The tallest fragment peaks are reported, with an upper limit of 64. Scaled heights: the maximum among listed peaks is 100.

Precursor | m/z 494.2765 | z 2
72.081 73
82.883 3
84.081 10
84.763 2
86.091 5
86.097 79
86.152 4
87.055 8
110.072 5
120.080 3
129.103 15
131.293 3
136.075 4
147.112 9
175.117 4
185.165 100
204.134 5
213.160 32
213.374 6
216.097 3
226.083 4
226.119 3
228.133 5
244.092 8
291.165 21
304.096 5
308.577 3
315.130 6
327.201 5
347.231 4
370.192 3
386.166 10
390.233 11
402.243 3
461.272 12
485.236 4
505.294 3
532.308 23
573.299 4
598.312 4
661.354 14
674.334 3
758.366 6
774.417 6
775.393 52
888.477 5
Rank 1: VLNEAAVSGK, probability 0.99
Mods: none | Formula: C42H74N12O15 | Intensity explained: 87% | Precursor neutral mass: 986.538 Da | Residues whose order the peaks leave open: none
Peaks accounted for: 72.081 [imm V], 84.081 [imm K-NH3], 86.097 [imm L/I], 87.055 [imm N], 129.103 [y1-H2O], 147.112 [y1], 185.165 [a2], 204.134 [y2], 213.160 [b2], 216.097 [int(NE-CO)], 226.083 [int(NE-H2O)], 228.133 [int(LN)], 244.092 [int(NE)], 291.165 [y3], 315.130 [int(NEA)], 327.201 [b3], 386.166 [int(NEAA)], 390.233 [y4], 461.272 [y5], 532.308 [y6], 598.312 [b6], 661.354 [y7], 758.366 [y8-NH3], 775.393 [y8], 888.477 [y9]

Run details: The analysed material came from Maribacter sp. MAR_2009_72. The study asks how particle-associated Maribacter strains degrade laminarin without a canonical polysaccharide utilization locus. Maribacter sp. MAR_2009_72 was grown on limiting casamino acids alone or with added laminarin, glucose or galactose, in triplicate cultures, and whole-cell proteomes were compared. Digestion of the proteins employed trypsin. The fragmentation method was HCD, and the measurements were made on Q Exactive HF.